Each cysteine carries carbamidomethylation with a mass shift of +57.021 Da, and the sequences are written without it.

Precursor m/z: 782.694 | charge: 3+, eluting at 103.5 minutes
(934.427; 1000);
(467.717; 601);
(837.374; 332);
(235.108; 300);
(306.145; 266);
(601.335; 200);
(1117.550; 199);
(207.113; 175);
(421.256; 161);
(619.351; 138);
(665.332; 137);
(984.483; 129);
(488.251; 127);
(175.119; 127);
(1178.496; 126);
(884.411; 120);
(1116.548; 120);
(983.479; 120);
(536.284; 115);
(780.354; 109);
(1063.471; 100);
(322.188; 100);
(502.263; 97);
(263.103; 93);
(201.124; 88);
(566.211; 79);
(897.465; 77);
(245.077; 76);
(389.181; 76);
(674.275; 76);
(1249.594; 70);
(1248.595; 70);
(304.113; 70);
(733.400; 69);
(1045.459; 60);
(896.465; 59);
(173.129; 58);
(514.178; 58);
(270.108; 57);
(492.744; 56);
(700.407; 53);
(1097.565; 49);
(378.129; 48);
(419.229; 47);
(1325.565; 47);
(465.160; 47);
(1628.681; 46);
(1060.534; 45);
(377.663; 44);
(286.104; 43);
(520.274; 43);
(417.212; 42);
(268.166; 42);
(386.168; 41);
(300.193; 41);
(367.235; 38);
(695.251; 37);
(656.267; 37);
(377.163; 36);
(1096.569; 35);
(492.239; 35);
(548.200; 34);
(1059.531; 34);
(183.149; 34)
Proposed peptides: {"AYALTVVTSDFDEPGDEDVFR": 0.90}
Modifications: none; Monoisotopic mass: 2345.0699 Da; Protein: DUF1476 domain-containing protein (Pden_2862, A1B602); Protein positions: 50-70
Fragment ions: 175.12: y1 | 322.19: y2 | 421.26: y3 | 536.28: y4 | 665.33: y5 | 780.35: y6 | 837.37: y7 | 934.43: y8 | 467.72: y8++ | 1063.47: y9 | 1178.50: y10 | 1325.57: y11 | 1628.68: y14 | 235.11: b2 | 306.15: b3 | 419.23: b4 | 520.27: b5 | 619.35: b6 | 1045.46: y9-H2O | 502.26: b5-H2O | 601.34: b6-H2O | 700.41: b7-H2O | 207.11: a2 | 173.13: TV-CO internal | 201.12: TV internal | 245.08: DE internal | 263.10: DF internal | 270.11: PGD internal | 286.10: TSD-H2O internal | 300.19: TVV internal | 304.11: TSD internal | 378.13: DFD internal | 465.16: SDFD internal | 514.18: PGDED internal

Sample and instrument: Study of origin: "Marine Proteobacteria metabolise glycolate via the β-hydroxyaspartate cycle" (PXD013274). Sample species: Paracoccus denitrificans PD1222. Mid-exponential cells in minimal medium with succinate or glycolate; SDS lysis with heat and sonication, TCEP reduction, iodoacetamide alkylation, SP3 cleanup, trypsin digestion, C18 desalting; LC-MS/MS on Q Exactive. The sample: strain: PD1222; material: cells; time: mid-exponential phase; extract: SDS lysate, tryptic peptides (SP3). Peptides were generated by digestion with trypsin. Mass spectrometer: Q Exactive.